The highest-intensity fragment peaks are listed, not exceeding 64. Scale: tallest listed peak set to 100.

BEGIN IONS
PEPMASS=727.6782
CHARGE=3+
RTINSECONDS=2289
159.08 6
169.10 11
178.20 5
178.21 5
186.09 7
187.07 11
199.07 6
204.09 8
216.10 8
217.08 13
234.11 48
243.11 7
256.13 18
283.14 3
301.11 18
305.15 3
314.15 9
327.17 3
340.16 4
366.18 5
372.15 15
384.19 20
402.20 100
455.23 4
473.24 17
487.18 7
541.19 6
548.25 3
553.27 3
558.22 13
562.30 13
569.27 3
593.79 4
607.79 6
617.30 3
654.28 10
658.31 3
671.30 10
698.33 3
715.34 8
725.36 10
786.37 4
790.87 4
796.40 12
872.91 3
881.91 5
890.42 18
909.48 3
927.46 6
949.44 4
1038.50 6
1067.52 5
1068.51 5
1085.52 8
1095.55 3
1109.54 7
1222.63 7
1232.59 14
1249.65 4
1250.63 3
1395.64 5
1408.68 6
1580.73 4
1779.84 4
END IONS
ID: DANADAIKQGTFYAGGQAPASQ (confident, 99%)
PTMs: none
Theoretical neutral mass: 2180.0134 Da
Precursor mass error: -0.3 ppm
Intensity explained: 76%
Bonds covered: 17 of 21
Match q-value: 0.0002
Source protein: Ribulose bisphosphate carboxylase/oxygenase activase, chloroplastic (LOC112286590, A9TBP0)
Precursor neutral mass: 2180.013 Da
Residues the ladder does not order: D1-A2, K8-Q9, G10-T11, S21-Q22
Explained peaks: 159.08 [a2], 169.10 [int. AP], 186.09 [int. AN], 187.07 [b2], 216.10 [y2-18], 217.08 [y2-17], 234.11 [y2], 243.11 [int. GGQ], 256.13 [int. PAS], 301.11 [b3], 305.15 [y3], 314.15 [int. AGGQ], 327.17 [int. APAS], 372.15 [b4], 384.19 [y4-18], 402.20 [y4], 455.23 [y5-18], 473.24 [y5], 487.18 [b5], 541.19 [b6-17], 558.22 [b6], 607.79 [b12-18(2+)], 654.28 [b7-17], 658.31 [y7], 671.30 [b7], 698.33 [b13(2+)], 715.34 [y8], 786.37 [y9], 790.87 [b16(2+)], 890.42 [b18(2+)], 927.46 [b9], 949.44 [y10], 1067.52 [b11-18], 1085.52 [b11], 1232.59 [b12], 1580.73 [b16], 1779.84 [b18]

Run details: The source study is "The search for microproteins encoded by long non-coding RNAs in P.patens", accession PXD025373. This one is from Physcomitrium patens. Peptidomic mass spectrometry of the moss Physcomitrella patens was used to validate translation of small open reading frames predicted in long non-coding RNAs. Sample details: material: gametophore; extract: endogenous peptides. Protease: none. Fragmentation by HCD; spectra measured on Q Exactive HF.